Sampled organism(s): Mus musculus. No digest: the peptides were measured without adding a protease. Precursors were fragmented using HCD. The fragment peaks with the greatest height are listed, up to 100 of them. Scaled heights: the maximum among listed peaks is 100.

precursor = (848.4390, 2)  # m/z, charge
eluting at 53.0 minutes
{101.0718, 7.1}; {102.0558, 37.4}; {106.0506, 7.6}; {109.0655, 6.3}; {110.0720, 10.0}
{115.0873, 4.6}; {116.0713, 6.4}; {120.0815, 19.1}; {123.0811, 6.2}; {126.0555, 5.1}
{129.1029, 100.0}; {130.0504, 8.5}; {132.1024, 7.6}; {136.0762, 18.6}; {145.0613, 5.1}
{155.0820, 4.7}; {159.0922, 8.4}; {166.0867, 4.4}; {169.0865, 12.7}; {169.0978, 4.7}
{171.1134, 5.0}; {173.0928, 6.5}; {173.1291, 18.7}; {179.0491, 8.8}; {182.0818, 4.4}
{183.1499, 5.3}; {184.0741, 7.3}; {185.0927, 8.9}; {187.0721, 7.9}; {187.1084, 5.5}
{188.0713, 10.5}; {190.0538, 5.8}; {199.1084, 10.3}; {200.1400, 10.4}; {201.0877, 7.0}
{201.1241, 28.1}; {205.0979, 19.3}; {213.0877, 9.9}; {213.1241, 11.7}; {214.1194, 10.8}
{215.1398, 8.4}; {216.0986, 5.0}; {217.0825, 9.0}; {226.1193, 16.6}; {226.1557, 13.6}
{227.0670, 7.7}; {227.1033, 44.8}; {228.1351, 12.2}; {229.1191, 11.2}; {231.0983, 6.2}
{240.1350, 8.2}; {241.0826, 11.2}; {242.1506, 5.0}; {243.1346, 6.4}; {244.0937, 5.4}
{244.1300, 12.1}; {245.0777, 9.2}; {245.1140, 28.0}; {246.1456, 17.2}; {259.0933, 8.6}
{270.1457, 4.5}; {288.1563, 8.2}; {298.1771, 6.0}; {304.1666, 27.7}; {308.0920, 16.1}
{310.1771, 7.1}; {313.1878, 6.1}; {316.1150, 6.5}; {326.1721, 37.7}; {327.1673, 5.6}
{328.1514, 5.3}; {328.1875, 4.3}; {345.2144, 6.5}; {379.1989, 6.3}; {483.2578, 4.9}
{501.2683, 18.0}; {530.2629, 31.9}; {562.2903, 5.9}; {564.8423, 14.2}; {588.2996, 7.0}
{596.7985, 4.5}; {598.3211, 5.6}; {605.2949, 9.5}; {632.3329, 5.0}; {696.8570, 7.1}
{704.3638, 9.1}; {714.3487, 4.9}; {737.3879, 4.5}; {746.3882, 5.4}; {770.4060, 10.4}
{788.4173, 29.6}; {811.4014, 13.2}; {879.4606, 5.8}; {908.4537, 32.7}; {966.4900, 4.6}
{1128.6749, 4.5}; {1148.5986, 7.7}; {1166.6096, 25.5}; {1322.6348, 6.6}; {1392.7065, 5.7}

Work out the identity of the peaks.
  205.0979 y1 +W
  304.1666 y2 +V
  530.2629 y4 +PE
  714.3487 y6 +PS
  811.4014 y7 +P
  908.4537 y8 +P
  201.1241 b2 +SL
  288.1563 b3 +S
  788.4173 b8
  1166.6096 b12
  632.3329 b13++ +P
  1392.7065 b14 +E
  696.8570 b14++
  746.3882 b15++ +V
  270.1457 b3-H2O
  770.4060 b8-H2O
  1148.5986 b12-H2O
  737.3879 b15-H2O++
  173.1291 a2
  298.1771 int(LSP)
  313.1878 int(SPK)
  326.1721 int(PEV)
  379.1989 int(SPPP)
  501.2683 int(PKSTS)
  598.3211 int(PKSTSP)
  605.2949 int(PPPSPE)
  102.0558 Imm-E
  159.0922 Imm-W

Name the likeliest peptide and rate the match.
SLSPKSTSPPPSPEVW (99%)

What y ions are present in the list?
y1, y2, y4, y6, y7 and y8.

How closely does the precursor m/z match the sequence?
The calculated m/z is 848.4331, so the error is +7.0 ppm.

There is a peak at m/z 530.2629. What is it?
Ion: y4. m/z: 530.2629. Corresponds to the last 4 residues (PEVW), charge 1+.

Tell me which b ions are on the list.
b2, b3, b8, b12, b13, b14 and b15.